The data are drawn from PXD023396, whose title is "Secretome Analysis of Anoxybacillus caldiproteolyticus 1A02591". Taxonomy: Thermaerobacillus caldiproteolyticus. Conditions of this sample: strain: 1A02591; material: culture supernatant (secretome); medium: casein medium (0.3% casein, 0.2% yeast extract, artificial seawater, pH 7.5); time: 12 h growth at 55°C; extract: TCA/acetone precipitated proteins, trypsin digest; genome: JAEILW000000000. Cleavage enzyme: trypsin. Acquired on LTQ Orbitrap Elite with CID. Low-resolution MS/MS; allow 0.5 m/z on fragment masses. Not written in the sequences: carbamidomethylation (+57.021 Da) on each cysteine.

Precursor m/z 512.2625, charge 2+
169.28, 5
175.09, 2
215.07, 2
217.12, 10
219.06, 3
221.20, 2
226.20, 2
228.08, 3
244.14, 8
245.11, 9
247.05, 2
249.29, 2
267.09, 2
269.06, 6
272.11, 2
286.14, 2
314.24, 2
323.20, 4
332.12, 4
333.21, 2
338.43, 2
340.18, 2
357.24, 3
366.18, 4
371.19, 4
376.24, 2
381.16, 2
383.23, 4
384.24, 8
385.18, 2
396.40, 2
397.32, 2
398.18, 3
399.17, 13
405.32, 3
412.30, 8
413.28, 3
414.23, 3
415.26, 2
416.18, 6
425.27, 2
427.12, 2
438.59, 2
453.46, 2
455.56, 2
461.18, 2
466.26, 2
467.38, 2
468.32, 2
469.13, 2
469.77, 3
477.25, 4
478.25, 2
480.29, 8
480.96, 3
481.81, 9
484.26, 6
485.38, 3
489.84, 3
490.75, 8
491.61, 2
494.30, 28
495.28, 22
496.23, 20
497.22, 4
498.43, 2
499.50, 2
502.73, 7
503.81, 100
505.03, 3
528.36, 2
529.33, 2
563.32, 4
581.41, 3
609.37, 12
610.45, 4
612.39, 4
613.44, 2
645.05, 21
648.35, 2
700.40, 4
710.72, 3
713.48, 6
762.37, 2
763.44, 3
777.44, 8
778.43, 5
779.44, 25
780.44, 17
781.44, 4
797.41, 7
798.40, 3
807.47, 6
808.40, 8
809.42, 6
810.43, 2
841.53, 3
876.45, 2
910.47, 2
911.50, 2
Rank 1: M(+15.99)VEQYLPK
Conf.: secure, 98%
Calculated monoisotopic mass: 1022.5107 Da; Precursor error: -0.2 ppm; Explained intensity: 6%; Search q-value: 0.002; From protein: Metallophosphoesterase (HNR31_003386, A0A7V9Z9P2); Protein positions: 17-24; Species: Thermaerobacillus caldiproteolyticus; Measured neutral mass: 1022.510 Da; Order not fixed by the main ion series: Q4-Y5, P7-K8
Peaks accounted for:
y6	777.44
y2	244.14
y6 isotope	778.43
a2	219.06
y3	357.24
y7	876.45
b2	247.05
b6-H2O	762.37
y5	648.35